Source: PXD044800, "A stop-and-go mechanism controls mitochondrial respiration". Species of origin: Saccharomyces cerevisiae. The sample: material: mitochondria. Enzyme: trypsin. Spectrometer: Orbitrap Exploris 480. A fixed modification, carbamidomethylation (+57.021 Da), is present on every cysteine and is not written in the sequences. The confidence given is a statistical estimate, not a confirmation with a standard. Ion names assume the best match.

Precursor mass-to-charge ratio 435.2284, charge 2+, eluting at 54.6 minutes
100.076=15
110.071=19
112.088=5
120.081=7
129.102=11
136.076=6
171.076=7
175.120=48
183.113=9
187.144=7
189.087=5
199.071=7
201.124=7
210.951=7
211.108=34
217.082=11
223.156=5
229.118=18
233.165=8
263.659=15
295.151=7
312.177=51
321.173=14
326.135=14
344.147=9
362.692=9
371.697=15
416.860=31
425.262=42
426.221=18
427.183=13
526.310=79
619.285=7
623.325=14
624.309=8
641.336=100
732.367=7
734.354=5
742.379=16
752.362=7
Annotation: 175.120 [y1], 312.177 [y2], 425.262 [y3], 526.310 [y4], 263.659 [y4^2+], 641.336 [y5], 321.173 [y5^2+], 742.379 [y6], 371.697 [y6^2+], 229.118 [b2], 344.147 [b3], 295.151 [y2-NH3], 623.325 [y5-H2O], 624.309 [y5-NH3], 362.692 [y6-H2O^2+], 211.108 [b2-H2O], 326.135 [b3-H2O], 427.183 [b4-H2O], 100.076 [a1], 201.124 [a2], 426.221 [precursor-H2O^2+], 189.087 [internal TD-CO], 199.071 [internal TD-H2O], 217.082 [internal TD], 110.071 [immonium H], 112.088 [immonium R-NH3]
Possible identities:
1. [Formyl]-VTDTLHR (85%)
Monoisotopic mass: 868.4403 Da; Matched intensity: 83%; Cleavages seen: 6 of 6; From protein: Cytochrome c oxidase assembly protein COX14 (COX14, P39103); Order not fixed by the main ion series: none